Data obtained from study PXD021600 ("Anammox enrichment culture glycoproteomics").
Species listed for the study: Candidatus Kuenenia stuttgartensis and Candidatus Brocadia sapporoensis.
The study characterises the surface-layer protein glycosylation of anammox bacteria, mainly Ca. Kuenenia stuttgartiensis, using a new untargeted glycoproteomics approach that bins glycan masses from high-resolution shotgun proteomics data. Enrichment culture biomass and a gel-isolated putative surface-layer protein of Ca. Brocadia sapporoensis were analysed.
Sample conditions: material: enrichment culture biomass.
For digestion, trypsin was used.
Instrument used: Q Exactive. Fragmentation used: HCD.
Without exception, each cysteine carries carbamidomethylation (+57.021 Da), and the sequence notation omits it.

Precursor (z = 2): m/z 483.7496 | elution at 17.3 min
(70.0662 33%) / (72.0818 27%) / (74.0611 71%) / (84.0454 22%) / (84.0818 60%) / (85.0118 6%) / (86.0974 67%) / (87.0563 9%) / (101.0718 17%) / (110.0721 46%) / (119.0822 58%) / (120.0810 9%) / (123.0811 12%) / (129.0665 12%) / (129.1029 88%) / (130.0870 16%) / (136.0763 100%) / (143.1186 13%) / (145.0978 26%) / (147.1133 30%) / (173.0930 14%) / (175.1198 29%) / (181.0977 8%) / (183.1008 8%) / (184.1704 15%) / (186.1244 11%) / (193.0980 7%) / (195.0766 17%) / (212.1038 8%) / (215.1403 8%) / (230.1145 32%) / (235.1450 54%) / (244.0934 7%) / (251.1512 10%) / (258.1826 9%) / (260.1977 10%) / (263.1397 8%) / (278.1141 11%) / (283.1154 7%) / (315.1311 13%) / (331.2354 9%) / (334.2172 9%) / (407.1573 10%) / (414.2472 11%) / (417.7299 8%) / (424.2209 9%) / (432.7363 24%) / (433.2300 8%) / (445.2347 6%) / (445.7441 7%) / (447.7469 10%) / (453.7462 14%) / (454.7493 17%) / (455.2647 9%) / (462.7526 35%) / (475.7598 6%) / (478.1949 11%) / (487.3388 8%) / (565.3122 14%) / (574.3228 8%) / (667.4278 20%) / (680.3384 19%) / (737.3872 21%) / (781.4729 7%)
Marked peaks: 74.0611 -> a1; 84.0454 -> E-H2O immonium; 84.0818 -> K-NH3 immonium; 86.0974 -> L/I immonium; 87.0563 -> N immonium; 101.0718 -> Q immonium; 129.1029 -> y1-H2O; 130.0870 -> y1-NH3; 136.0763 -> Y immonium; 147.1133 -> y1; 212.1038 -> b2-H2O; 230.1145 -> b2; 260.1977 -> y2; 315.1311 -> internal NEA; 331.2354 -> y3; 407.1573 -> internal YNE; 424.2209 -> y7-H2O²⁺; 433.2300 -> y7²⁺; 478.1949 -> internal YNEA; 574.3228 -> y5; 737.3872 -> y6
Call: TQYNEAIK - very strong, 99%
Elemental formula: C42H67N11O15 | Theoretical neutral mass: 965.4818 Da | From protein: Uncharacterized protein (KsCSTR_19790, Q1Q2M4) | Species: Kuenenia stuttgartiensis | Observed mass: 965.485 Da | Order not fixed by the main ion series: N4-E5